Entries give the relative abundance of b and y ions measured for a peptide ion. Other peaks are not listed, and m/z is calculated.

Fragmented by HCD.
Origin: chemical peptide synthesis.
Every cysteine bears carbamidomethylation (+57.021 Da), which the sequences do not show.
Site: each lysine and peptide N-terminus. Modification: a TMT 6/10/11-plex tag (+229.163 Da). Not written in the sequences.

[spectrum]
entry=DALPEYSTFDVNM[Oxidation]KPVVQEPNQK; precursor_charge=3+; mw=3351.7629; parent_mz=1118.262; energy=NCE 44
       MZ Abundance Annotation
  345.197       100        b1
  376.276        20        y1
  416.234        97        b2
  504.334        10        y2
  529.318        49        b3
  618.377         4        y3
  626.371         3        b4
  715.430        36        y4
  755.414        14        b5
  844.473         4        y5
  918.477         4        b6
  972.531         3        y6
 1005.509         3        b7
 1071.600         2        y7
 1267.721         3        y9
 1368.652         3       b10

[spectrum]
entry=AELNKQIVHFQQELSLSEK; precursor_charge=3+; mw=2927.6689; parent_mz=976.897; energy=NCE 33
       MZ Abundance Annotation
  301.207        10        b1
  376.276        40        y1
  430.250        10        b2
  505.318        10        y2
  571.850        30     b6 2+
  592.350        40        y3
  628.392        60     b7 2+
  677.927        60     b8 2+
  705.434        20        y4
  746.456       100     b9 2+
  787.922        30    y11 2+
  792.466        40        y5
  819.990        30    b10 2+
  884.020        30    b11 2+
  905.551        30        y6
  948.049        30    b12 2+
 1012.570        30    b13 2+
 1034.593        20        y7
 1069.112        20    b14 2+
 1162.652        20        y8
 1255.777        10        b7
 1290.710        20        y9
 1354.846        10        b8
 1437.779        10       y10

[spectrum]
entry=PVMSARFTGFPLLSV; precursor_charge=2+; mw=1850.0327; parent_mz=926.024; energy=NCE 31
       MZ Abundance Annotation
  118.086         1        y1
  205.118         6        y2
  318.202         4        y3
  426.291        10        b2
  528.339        16        y5
  557.332         7        b3
  560.313         2     b8 2+
  662.358        20    b10 2+
  710.884        21    b11 2+
  732.429         2        y7
  767.426        69    b12 2+
  823.968       100    b13 2+
  867.484        47    b14 2+
  871.502         2        b6
 1119.618         3        b8
 1176.640         3        b9
 1207.683         2       y11
 1294.715         4       y12
 1323.708        21       b10
 1425.756         6       y13
 1524.824         2       y14
 1533.845         4       b12

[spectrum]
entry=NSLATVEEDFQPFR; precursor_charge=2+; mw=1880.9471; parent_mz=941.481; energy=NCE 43
       MZ Abundance Annotation
  175.119        67        y1
  322.187         5        y2
  344.213        75        b1
  419.240        48        y3
  431.245        99        b2
  544.329        55        b3
  547.299         8        y4
  615.366        58        b4
  694.367       100        y5
  716.414        45        b5
  809.394        11        y6
  815.482        14        b6
  938.437         9        y7
  944.525        10        b7
 1067.479         5        y8
 1073.568         4        b8
 1166.548         3        y9
 1188.595        17        b9
 1267.595         3       y10
 1338.632         4       y11
 1451.717         3       y12
 1538.749         3       y13

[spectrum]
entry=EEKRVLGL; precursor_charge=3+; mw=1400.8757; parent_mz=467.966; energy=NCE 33
       MZ Abundance Annotation
  132.102        54        y1
  189.123       100        y2
  302.207        22        y3
  501.311        24     b4 2+
  550.845        59     b5 2+
  607.387        43     b6 2+
  635.898        32     b7 2+

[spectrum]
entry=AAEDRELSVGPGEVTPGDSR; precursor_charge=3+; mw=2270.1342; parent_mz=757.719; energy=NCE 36
       MZ Abundance Annotation
  175.119         7        y1
  262.151       100        y2
  301.207         4        b1
  372.244         3        b2
  386.711         4     b5 2+
  451.232         4     b6 2+
  501.287         7        b3
  531.252        12        y5
  551.291         5     b8 2+
  600.825         5     b9 2+
  616.314        10        b4
  629.335         8    b10 2+
  632.300         7        y6
  677.862         2    b11 2+
  706.373         5    b12 2+
  731.368         9        y7
  770.894        31    b13 2+
  820.428        15    b14 2+
  828.421        11    y16 2+
  860.411         3        y8
  870.952        18    b15 2+
  885.935         7    y17 2+
  917.432         4        y9
  947.989         2    b17 2+
  985.974         4    y19 2+
 1005.503        44    b18 2+
 1014.485        10       y10
 1049.019         5    b19 2+
 1071.506        14       y11
 1101.574         2        b8
 1170.575         3       y12
 1200.642         4        b9
 1257.664         7       b10
 1370.691         2       y14
 1499.734         1       y15
 1540.781         2       b13
 1639.849         1       b14

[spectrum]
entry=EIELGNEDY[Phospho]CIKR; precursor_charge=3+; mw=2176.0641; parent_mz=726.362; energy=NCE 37
       MZ Abundance Annotation
  175.119        79        y1
  266.692        19     y2 2+
  323.234        12     y3 2+
  359.213        88        b1
  403.249        16     y4 2+
  472.297        33        b2
  524.764       100     y5 2+
  582.278        23     y6 2+
  601.339        76        b3
  703.820         9     y8 2+
  714.424        35        b4
  732.331        30     y9 2+
  771.445        22        b5
  788.873        31    y10 2+
  909.937        22    y12 2+
 1001.984        38    b12 2+
 1129.557        33        b8

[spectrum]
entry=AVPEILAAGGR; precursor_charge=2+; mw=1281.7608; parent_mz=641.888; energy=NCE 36
       MZ Abundance Annotation
  175.119        10        y1
  232.140         1        y2
  289.162         3        y3
  301.207        69        b1
  360.199         5        y4
  400.276        64        b2
  431.236         5        y5
  442.253         1     y9 2+
  544.320         6        y6
  626.371        23        b4
  657.404        17        y7
  739.455        27        b5
  786.447         3        y8
  852.539        11        b6
  883.500       100        y9
  923.576         8        b7
  982.568        20       y10
  994.613         4        b8
 1051.635         2        b9
 1108.656         4       b10

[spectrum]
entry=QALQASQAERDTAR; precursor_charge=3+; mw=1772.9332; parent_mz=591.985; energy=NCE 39
       MZ Abundance Annotation
  175.119        85        y1
  246.156        10        y2
  309.670        40     y5 2+
  347.204       100        y3
  358.229        36        b1
  374.191         2     y6 2+
  409.709         6     y7 2+
  429.266        60        b2
  462.231        15        y4
  473.739         3     y8 2+
  517.255         4     y9 2+
  542.350        53        b3
  552.773         6    y10 2+
  616.803         6    y11 2+
  618.332         2        y5
  656.862         4    b10 2+
  670.409        26        b4
  673.345         8    y12 2+
  708.863        22    y13 2+
  714.376        42    b11 2+
  741.446        12        b5
  764.899        14    b12 2+
  800.418        18    b13 2+
  818.411         1        y7
  828.478         6        b6
  956.536         2        b7
 1156.616         2        b9